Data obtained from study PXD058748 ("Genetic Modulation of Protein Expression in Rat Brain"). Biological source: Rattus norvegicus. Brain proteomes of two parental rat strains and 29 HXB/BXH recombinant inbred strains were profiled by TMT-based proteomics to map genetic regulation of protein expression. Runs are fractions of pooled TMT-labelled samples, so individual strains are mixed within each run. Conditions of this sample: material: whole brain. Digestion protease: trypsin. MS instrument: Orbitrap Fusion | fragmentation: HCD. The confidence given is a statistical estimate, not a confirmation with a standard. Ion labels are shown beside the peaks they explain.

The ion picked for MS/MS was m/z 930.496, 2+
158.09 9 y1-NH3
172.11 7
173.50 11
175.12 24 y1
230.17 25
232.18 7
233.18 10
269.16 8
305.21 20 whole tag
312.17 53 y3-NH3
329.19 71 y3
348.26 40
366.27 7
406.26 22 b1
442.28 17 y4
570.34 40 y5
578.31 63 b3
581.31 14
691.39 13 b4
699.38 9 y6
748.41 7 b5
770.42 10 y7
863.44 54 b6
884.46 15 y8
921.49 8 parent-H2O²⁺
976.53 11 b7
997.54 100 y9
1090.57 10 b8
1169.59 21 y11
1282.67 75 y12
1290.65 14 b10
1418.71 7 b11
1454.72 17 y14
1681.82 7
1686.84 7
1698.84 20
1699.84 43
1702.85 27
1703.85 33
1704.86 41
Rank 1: [TMTpro]-TGDLGDINAEQLPGR
How sure: 99%
Mods: a TMTpro tag on the N-terminus | Protein match: Phospholipase A-2-activating protein (Plaa, P54319) | Position in protein: 326-340 | Protein's organism: Rattus norvegicus | Neutral mass: 1858.977 Da | Residues whose order the peaks leave open: G2-D3, P13-G14